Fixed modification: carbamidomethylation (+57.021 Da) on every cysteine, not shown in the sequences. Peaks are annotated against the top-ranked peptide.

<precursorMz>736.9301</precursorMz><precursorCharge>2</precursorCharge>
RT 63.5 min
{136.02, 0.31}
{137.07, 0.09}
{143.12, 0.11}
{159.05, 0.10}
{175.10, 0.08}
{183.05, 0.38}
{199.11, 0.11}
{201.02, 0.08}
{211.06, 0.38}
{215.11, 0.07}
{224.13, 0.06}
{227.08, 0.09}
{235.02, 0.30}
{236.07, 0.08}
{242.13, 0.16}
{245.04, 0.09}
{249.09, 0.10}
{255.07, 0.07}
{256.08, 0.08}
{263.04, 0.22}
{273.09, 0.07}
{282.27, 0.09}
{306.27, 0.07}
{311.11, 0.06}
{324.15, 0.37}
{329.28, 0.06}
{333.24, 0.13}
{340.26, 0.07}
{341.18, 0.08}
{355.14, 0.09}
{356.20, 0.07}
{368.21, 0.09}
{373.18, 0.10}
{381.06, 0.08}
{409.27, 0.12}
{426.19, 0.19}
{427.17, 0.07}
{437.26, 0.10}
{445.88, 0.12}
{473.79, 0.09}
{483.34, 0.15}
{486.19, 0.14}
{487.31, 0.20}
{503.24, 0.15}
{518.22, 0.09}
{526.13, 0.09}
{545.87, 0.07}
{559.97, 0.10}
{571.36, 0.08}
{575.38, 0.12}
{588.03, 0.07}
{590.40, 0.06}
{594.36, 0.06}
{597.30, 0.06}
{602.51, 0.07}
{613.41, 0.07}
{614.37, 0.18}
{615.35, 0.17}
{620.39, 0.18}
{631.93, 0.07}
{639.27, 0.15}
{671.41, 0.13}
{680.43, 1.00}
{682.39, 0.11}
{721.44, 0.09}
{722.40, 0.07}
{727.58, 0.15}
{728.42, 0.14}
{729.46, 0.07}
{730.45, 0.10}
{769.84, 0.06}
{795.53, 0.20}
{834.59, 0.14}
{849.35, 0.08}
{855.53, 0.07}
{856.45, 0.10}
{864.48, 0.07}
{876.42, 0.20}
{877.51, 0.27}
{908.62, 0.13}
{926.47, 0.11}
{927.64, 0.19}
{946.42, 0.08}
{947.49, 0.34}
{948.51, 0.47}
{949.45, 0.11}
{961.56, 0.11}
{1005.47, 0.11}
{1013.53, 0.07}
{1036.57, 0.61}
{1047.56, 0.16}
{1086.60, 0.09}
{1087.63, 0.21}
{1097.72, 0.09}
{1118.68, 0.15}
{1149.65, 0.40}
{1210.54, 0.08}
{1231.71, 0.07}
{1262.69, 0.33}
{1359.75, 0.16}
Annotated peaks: 183.05 (a_2), 211.06 (b_2), 224.13 (y_2-H2O), 242.13 (y_2), 306.27 (b_3-H2O), 324.15 (b_3), 355.14 (y_3), 409.27 (a_4), 437.26 (b_4), 483.34 (y_4), 559.97 (b_10++), 575.38 (y_10++), 620.39 (y_5), 631.93 (y_11++), 639.27 (b_6), 680.43 (y_12++), 721.44 (y_6), 834.59 (y_7), 949.45 (y_8), 1036.57 (y_9), 1118.68 (b_10), 1149.65 (y_10), 1231.71 (b_11), 1262.69 (y_11), 1359.75 (y_12)
Shortlist:
#1 IPLLSDLTHQISK[Label:13C(6)15N(2)] [99%]
Modified residues: a heavy SILAC label on K13 | Chemical formula: C60[13C]6H113N15[15N]2O20 | Theoretical neutral mass: 1471.8490 Da | Precursor mass error: -2.3 ppm | Share of listed intensity explained: 38% | From protein: Peroxiredoxin-4 (PRDX4, Q13162) | Residues: 174-186 | Order taken from the database: S12-K13

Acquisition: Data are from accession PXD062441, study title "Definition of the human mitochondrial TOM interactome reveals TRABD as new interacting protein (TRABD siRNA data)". The material is from Homo sapiens. Sample conditions: strain: HEK293 Flp-In T-REx; material: whole cell lysate; medium: SILAC DMEM high glucose with 10% dialyzed FBS; time: 72 h after siRNA transfection; silac mix: TRABD siRNA versus non-targeting siRNA. Protein cleavage by trypsin. The instrument in this experiment was Orbitrap Ascend; ions were fragmented by HCD. MS2 resolution: low (0.5 m/z tolerance).